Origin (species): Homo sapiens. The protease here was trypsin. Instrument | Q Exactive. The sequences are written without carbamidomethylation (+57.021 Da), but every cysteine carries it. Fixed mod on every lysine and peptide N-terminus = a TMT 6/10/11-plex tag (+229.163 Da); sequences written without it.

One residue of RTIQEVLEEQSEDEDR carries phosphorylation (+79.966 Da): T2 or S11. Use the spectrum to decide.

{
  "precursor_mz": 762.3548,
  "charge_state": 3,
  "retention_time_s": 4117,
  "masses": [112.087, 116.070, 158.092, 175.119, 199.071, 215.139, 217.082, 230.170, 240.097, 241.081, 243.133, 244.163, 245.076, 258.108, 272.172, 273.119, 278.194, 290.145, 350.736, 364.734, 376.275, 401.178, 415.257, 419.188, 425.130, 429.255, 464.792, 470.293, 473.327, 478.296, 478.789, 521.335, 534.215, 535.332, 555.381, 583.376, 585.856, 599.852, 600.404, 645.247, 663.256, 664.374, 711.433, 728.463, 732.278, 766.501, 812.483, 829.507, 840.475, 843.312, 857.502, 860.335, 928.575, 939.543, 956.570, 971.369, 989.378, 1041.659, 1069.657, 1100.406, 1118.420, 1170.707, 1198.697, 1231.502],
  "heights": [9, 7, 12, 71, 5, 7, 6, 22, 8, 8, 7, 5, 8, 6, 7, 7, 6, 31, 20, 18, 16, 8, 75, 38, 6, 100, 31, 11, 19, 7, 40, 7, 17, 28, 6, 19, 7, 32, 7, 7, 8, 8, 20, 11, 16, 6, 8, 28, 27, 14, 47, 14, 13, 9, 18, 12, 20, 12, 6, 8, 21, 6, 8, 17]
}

The peptide is RTIQEVLEEQS(ph)EDEDR; the site is S11. On the basis of b5++ at 429.255, b6++ at 478.789 and b5 at 857.502, the site that fits is S11, not T2.

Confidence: firm
Peak assignments:
m/z 112.087: imm(R-NH3)
m/z 158.092: y1-NH3
m/z 175.119: y1
m/z 215.139: internal TI
m/z 217.082: internal ED-CO
m/z 230.170: whole tag
m/z 240.097: internal QE-H2O
m/z 243.133: internal LE
m/z 244.163: b2++
m/z 245.076: internal ED
m/z 258.108: internal QE
m/z 273.119: y2-NH3
m/z 290.145: y2
m/z 364.734: b4++
m/z 401.178: y3-H2O
m/z 419.188: y3
m/z 429.255: b5++
m/z 470.293: b2-NH3
m/z 478.789: b6++
m/z 534.215: y4
m/z 535.332: b7++
m/z 583.376: b3-NH3
m/z 599.852: b8++
m/z 600.404: b3
m/z 645.247: y5-H2O
m/z 663.256: y5
m/z 664.374: b9++
m/z 711.433: b4-NH3
m/z 728.463: b4
m/z 732.278: y6-H3PO4
m/z 829.507: a5
m/z 840.475: b5-NH3
m/z 857.502: b5
m/z 860.335: y7-H3PO4
m/z 928.575: a6
m/z 939.543: b6-NH3
m/z 956.570: b6
m/z 989.378: y8-H3PO4
m/z 1041.659: a7
m/z 1069.657: b7
m/z 1118.420: y9-H3PO4
m/z 1170.707: a8
m/z 1198.697: b8
m/z 1231.502: y10-H3PO4